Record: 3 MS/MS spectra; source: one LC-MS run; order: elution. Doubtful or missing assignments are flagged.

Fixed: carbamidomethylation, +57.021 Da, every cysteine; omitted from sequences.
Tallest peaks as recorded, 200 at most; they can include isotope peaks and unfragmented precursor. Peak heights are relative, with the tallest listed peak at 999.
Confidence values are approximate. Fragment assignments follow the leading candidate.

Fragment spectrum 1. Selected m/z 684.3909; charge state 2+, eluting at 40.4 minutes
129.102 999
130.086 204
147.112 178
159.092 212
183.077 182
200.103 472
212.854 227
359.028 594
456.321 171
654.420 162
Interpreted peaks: 129.102 [y1-H2O] | 130.086 [y1-NH3] | 147.112 [y1] | 159.092 [W immonium] | 183.077 [b2-NH3] | 200.103 [b2] | 456.321 [y4] | 654.420 [y6]
Suggested sequence: AQWKAEPTPLVK - 90%
Intensity explained: 76%
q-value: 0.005

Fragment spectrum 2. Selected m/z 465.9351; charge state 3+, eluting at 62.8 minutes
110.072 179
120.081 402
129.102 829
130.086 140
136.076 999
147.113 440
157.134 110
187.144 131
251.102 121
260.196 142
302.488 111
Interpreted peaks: 120.081 [F immonium] | 129.102 [y1-H2O] | 130.086 [y1-NH3] | 136.076 [Y immonium] | 147.113 [y1] | 187.144 [y3++] | 260.196 [y2]
Suggested sequence: (ac)-KLTDYFNVLLK - 70%

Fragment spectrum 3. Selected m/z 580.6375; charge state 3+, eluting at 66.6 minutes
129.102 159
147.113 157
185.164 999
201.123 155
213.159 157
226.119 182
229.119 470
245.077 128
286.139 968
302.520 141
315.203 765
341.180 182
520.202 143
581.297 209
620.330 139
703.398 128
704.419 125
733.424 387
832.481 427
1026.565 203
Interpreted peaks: nothing assigned
Suggested sequence: none found

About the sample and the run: Source organism: Microbacterium sp. LEw-1055. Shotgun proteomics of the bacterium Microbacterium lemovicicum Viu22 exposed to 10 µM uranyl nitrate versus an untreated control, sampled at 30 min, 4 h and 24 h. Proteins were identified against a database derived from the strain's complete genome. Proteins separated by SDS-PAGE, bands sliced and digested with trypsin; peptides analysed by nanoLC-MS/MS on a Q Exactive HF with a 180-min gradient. Sample details: strain: Viu22. Protein digestion was performed with trypsin. Note that the instrument was Q Exactive HF.